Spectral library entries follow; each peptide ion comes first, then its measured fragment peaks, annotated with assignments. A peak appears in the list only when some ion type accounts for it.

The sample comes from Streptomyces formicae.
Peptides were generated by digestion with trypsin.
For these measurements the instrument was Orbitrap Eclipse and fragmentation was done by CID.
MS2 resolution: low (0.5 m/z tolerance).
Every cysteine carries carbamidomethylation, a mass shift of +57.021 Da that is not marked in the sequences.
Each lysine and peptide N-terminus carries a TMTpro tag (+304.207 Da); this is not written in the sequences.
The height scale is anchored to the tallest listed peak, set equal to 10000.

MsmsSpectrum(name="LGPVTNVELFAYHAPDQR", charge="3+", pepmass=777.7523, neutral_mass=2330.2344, msms=[
    (303.2, 10000, "y2"),
    (475.3, 1261, "b2"),
    (493.4, 3563, "b7 2+"),
    (515.3, 5673, "y4"),
    (516.3, 1500, "y4 iso1"),
    (557.8, 3617, "b8 2+"),
    (586.3, 5085, "y5"),
    (587.2, 1626, "y5 iso1"),
    (609.2, 936, "y10 2+"),
    (614.4, 3090, "b9 2+"),
    (671.4, 3496, "b4"),
    (672.4, 780, "b4 iso1"),
    (688.2, 2732, "b10 2+"),
    (723.5, 7992, "y12 2+ or b11 2+"),
    (873.9, 4060, "b13 2+"),
    (886.5, 5291, "y7 or b6"),
    (908.9, 6504, "b14 2+"),
    (957.4, 2486, "y8 or y17 2+"),
    (985.5, 950, "b7"),
    (1015.0, 8999, "b16 2+"),
    (1086.5, 1930, "y9-H2O"),
    (1104.5, 2649, "y9"),
    (1114.6, 2191, "b8"),
    (1115.6, 1354, "b8 iso1"),
    (1217.6, 1406, "y10"),
    (1218.6, 1155, "y10 iso1"),
    (1227.8, 1302, "b9"),
    (1228.8, 889, "b9 iso1"),
    (1374.7, 808, "b10"),
    (1608.9, 1353, "b12")
])
Match probability: 99%

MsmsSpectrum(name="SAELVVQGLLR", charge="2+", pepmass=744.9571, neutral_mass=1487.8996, msms=[
    (288.3, 1677, "y2"),
    (392.3, 3720, "b1"),
    (458.2, 1892, "y4"),
    (463.3, 1899, "b2"),
    (586.5, 2216, "y5"),
    (592.3, 7652, "b3"),
    (685.4, 4524, "y6"),
    (705.5, 7552, "b4"),
    (736.0, 7132, "prec-H2O 2+"),
    (784.6, 4512, "y7"),
    (804.5, 10000, "b5"),
    (805.5, 4004, "b5 iso1"),
    (897.6, 7948, "y8"),
    (903.6, 7392, "b6"),
    (1026.6, 5204, "y9"),
    (1031.6, 4648, "b7"),
    (1088.6, 2556, "b8"),
    (1097.7, 9280, "y10"),
    (1201.7, 3688, "b9"),
    (1314.7, 4548, "b10"),
    (1315.7, 1809, "b10 iso1")
])
Match probability: 99%

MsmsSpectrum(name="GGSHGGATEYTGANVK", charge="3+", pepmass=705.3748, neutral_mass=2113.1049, msms=[
    (379.2, 784, "b6 2+"),
    (414.7, 1037, "b7 2+"),
    (451.3, 9647, "y1"),
    (452.3, 2159, "y1 iso1"),
    (456.2, 1015, "b8-H2O 2+"),
    (465.2, 1481, "b8 2+"),
    (520.8, 1704, "b9-H2O 2+"),
    (529.7, 5389, "b9 2+"),
    (550.4, 3419, "y2"),
    (551.3, 833, "y2 iso1"),
    (611.3, 4392, "b10 2+"),
    (652.8, 2822, "b11-H2O 2+"),
    (662.3, 4943, "b11 2+"),
    (664.4, 5841, "y3"),
    (681.3, 1570, "b12-H2O 2+"),
    (690.3, 2328, "b12 2+"),
    (725.8, 3090, "b13 2+"),
    (735.6, 1880, "y4"),
    (775.5, 1001, "y5-NH3"),
    (782.8, 3386, "b14 2+"),
    (792.5, 5138, "y5"),
    (793.6, 3012, "y5 iso1"),
    (832.9, 10000, "b15 2+"),
    (876.5, 617, "y6-NH3"),
    (893.6, 3790, "y6"),
    (894.6, 2184, "y6 iso1"),
    (1056.6, 1564, "y7"),
    (1058.6, 937, "b9")
])
Match probability: 99%

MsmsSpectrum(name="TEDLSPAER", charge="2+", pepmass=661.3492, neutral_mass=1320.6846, msms=[
    (455.2, 1107, "y4-NH3"),
    (535.3, 1163, "b2"),
    (559.1, 738, "y5"),
    (650.4, 9824, "b3"),
    (651.2, 1288, "b3 iso1"),
    (652.3, 7580, "prec-H2O 2+"),
    (672.4, 10000, "y6"),
    (763.5, 1045, "b4"),
    (787.4, 1279, "y7"),
    (850.4, 2368, "b5"),
    (916.4, 765, "y8"),
    (1147.5, 2459, "b8")
])
Match probability: 99%